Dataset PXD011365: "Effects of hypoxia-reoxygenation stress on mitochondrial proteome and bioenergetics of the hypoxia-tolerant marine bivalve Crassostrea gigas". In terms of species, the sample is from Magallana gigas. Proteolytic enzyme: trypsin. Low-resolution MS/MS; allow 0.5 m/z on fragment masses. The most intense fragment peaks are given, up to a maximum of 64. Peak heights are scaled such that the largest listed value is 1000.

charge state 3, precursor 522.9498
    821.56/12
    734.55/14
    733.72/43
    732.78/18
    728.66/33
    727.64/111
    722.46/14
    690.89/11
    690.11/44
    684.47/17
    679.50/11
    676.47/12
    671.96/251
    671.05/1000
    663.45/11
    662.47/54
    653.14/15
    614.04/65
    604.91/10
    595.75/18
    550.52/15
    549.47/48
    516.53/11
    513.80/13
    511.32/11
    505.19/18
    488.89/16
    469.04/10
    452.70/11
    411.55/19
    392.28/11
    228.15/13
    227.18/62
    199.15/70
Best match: LLNEYLVFHYGAK 99%
Mods: none; Chemical formula: C76H111N17O19; Calculated mass: 1565.8242 Da; Intensity explained: 65%; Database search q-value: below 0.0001; Observed mass: 1565.828 Da
Assignments: 549.47 y9²⁺ | 614.04 y10²⁺ | 671.05 y11²⁺ | 727.64 y12²⁺ | 227.18 b2 | 199.15 a2